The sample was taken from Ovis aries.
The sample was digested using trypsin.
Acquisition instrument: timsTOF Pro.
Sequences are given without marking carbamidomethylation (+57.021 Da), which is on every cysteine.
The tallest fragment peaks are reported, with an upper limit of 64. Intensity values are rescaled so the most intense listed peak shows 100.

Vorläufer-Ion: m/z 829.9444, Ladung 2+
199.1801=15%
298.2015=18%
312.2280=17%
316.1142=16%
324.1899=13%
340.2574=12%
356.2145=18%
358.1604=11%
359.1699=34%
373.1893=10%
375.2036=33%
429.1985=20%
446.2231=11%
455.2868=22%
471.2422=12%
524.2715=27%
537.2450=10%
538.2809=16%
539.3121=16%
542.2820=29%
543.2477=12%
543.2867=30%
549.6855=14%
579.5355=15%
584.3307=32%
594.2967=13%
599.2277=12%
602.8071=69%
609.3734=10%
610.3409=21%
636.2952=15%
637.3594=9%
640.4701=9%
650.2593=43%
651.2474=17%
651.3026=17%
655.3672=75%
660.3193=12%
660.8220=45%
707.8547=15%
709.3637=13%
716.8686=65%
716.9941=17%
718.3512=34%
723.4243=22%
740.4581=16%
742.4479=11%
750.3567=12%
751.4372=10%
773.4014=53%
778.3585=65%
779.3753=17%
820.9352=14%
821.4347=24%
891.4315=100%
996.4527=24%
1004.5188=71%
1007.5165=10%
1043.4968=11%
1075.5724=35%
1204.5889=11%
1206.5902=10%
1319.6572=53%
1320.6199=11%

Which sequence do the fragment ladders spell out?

Charge 2+ and m/z 829.9444 put the neutral mass of the precursor at 1657.874 Da.

Take water plus a proton (19.018) as the start and read the y series from the C-terminus:
y 375.2036: +356.1858 = a gap, not read here
y 650.2593: +275.0557 = perhaps C(+57.02) + D (order unknown)
y 778.3585: +128.0992 = K
y 891.4315: +113.0730 = L/I
y 1004.5188: +113.0873 = L/I
y 1075.5724: +71.0536 = A
The last y ion falls 583.31 short of MH+, which corresponds to a gap, not read here

Reading the b ions from the N-terminus, with a proton (1.007) as the start:
b 340.2574: +339.2501 = a gap, not read here
b 455.2868: +115.0294 = D
b 584.3307: +129.0439 = E
b 655.3672: +71.0365 = A

That gives <339.2501>DEALLK<275.0557><356.1858>; these steps do not settle the rest. Leu and Ile weigh the same, so both are written L.

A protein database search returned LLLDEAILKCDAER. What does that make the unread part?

339.2501: LLL, 339.252 by calculation
275.0557: C[Carbamidomethyl]D, 275.058 by calculation
356.1858: AER, 356.181 by calculation
Whole peptide: calculated 1657.871 Da, measured 1657.874.

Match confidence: confident, 99%
Peak identities: 891.4315: y7, 655.3672: b6, 1004.5188: y8, 602.8071: y10 2+, 778.3585: y6, 716.8686: y12 2+, 773.4014: y13 2+, 650.2593: y5, 1075.5724: y9, 375.2036: y3, 584.3307: b5, 821.4347: precursor-NH3 2+, 455.2868: b4, 429.1985: internal-LDEA, 651.3026: y11-H2O 2+, 538.2809: y9 2+, 316.1142: internal-DEA, 707.8547: y12-H2O 2+, 199.1801: a2, 820.9352: precursor-H2O 2+, 594.2967: y10-NH3 2+, 340.2574: b3, 660.3193: y11 2+, 358.1604: internal-LDE, 446.2231: y7 2+, 1204.5889: y10, 637.3594: b6-H2O